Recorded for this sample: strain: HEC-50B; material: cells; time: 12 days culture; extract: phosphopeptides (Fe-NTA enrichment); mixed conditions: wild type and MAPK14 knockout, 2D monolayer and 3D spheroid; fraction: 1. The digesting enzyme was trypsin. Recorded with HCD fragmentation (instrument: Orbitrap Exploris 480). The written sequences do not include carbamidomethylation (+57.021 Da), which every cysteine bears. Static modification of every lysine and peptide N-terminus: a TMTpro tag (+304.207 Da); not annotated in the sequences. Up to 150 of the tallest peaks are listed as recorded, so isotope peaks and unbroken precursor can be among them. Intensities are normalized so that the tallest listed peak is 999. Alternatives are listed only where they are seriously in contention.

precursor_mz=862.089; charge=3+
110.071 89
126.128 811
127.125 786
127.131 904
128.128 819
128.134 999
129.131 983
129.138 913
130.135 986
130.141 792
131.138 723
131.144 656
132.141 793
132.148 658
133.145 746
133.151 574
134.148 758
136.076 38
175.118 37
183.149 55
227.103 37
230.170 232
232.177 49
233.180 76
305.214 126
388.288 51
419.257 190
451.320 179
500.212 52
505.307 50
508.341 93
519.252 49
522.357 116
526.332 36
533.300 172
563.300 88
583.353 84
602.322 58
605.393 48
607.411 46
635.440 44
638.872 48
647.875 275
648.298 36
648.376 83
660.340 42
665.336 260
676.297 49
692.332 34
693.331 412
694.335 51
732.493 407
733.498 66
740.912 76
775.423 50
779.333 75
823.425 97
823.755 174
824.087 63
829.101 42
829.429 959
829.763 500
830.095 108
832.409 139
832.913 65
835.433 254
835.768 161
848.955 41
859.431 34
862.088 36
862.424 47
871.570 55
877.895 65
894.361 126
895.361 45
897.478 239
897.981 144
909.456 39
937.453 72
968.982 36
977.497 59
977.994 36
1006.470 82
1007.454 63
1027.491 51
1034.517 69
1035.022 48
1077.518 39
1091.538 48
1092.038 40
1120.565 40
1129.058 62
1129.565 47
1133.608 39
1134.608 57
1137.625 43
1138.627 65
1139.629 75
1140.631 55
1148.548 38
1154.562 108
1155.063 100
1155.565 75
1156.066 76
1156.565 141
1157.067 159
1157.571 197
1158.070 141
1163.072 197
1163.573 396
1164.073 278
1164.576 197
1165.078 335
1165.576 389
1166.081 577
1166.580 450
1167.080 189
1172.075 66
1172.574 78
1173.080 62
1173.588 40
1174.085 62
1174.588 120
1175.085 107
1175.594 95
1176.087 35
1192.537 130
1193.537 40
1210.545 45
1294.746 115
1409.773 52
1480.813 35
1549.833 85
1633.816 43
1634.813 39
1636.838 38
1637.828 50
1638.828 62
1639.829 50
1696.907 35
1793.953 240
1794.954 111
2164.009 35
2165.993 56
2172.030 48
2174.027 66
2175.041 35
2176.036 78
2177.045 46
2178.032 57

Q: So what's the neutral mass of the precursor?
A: Using (m/z − 1.00728) × 3, the mass is 2583.245 Da.

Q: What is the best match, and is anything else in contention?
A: NNCPFS[+79.9663]ADENYRPLAK
Conf.: 0.99
Other possibilities: none

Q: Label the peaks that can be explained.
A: 451.32 y1, 522.36 y2, 635.44 y3, 732.49 y4, 526.33 y6²⁺, 583.35 y7²⁺, 1294.75 y8, 647.88 y8²⁺, 1409.77 y9, 1480.81 y10, 740.91 y10²⁺, 2165.99 y15, 419.26 b1, 533.30 b2, 693.33 b3, 937.45 b5, 871.57 y5-NH3, 638.87 y8-H2O²⁺, 1549.83 y11-H3PO4, 775.42 y11-H3PO4²⁺, 1696.91 y12-H3PO4, 848.96 y12-H3PO4²⁺, 1793.95 y13-H3PO4, 897.48 y13-H3PO4²⁺, 977.50 y14-H3PO4²⁺, 1034.52 y15-H3PO4²⁺, 1006.47 b6-H3PO4, 1077.52 b7-H3PO4, 1192.54 b8-H3PO4, 877.90 b12-H3PO4²⁺, 505.31 a2, 665.34 a3, 909.46 a5, 829.43 precursor-H3PO4³⁺, 862.09 precursor³⁺, 136.08 imm Y, 305.21 cleaved tag, 126.13 tag reporter, 127.13 tag reporter, 127.13 tag reporter, 128.13 tag reporter, 128.13 tag reporter, 129.13 tag reporter, 129.14 tag reporter, 130.14 tag reporter, 130.14 tag reporter, 131.14 tag reporter, 131.14 tag reporter, 132.14 tag reporter, 132.15 tag reporter, 133.15 tag reporter, 133.15 tag reporter, 134.15 tag reporter, 648.38 y8²⁺ iso1, 694.34 b3 iso1, 733.50 y4 iso1, 829.76 precursor-H3PO4³⁺ iso1, 830.10 precursor-H3PO4³⁺ iso2, 862.42 precursor³⁺ iso1, 897.98 y13-H3PO4²⁺ iso1, 977.99 y14-H3PO4²⁺ iso1, 1035.02 y15-H3PO4²⁺ iso1, 1193.54 b8-H3PO4 iso1, 1794.95 y13-H3PO4 iso1

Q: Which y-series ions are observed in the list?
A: y1, y2, y3, y4, y6, y7, y8, y9, y10 and y15.

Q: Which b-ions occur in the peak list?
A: b1, b2, b3 and b5.